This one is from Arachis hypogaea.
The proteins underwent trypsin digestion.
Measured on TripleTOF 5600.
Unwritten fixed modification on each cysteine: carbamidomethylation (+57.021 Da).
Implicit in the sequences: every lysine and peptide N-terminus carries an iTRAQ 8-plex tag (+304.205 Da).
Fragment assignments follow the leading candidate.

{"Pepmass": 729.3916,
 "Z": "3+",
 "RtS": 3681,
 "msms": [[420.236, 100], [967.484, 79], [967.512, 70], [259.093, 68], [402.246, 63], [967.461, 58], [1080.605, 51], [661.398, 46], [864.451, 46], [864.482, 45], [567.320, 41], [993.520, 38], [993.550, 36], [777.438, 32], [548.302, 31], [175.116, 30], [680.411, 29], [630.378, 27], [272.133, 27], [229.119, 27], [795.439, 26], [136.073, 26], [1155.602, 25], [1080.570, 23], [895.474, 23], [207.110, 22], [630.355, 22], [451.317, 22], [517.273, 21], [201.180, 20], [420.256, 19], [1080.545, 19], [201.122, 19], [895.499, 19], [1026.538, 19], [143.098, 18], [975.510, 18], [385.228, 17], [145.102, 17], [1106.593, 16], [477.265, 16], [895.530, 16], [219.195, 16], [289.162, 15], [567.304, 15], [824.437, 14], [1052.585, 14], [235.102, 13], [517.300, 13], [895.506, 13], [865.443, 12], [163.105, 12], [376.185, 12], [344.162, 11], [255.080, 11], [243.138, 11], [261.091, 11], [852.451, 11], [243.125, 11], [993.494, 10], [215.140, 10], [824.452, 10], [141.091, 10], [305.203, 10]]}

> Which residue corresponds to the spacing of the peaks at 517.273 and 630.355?
Here the gap is 113.082, a match for leucine or isoleucine (L/I) with its residue mass of 113.084.

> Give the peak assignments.
175.116  y1 +R
289.162  y2 +N
402.246  y3 +L
517.273  y4 +D
630.355  y5 +L
777.438  y6 +F
864.451  y7 +S
993.494  y8 +E
1106.593  y9 +I
420.236  b1 +N[Deamidated]
567.304  b2 +F
852.451  b5 +LDG
967.461  b6 +D
1080.545  b7 +L
272.133  y2-NH3
824.437  a5
376.185  int(FLD)

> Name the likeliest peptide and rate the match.
  N[Deamidated]FLDGDLIESFLDLNR, 99%

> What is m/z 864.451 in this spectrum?
The signal at m/z 864.451 corresponds to y7, namely the last 7 residues (SFLDLNR), charge 1+.

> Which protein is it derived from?
DNA damage-binding protein 1 (Ahy_A03g012983, A0A445DUK9), residues 1045 to 1060 (other genes whose proteins hold it: 1).

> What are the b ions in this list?
b1, b2, b5, b6 and b7.

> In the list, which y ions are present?
y1, y2, y3, y4, y5, y6, y7, y8 and y9.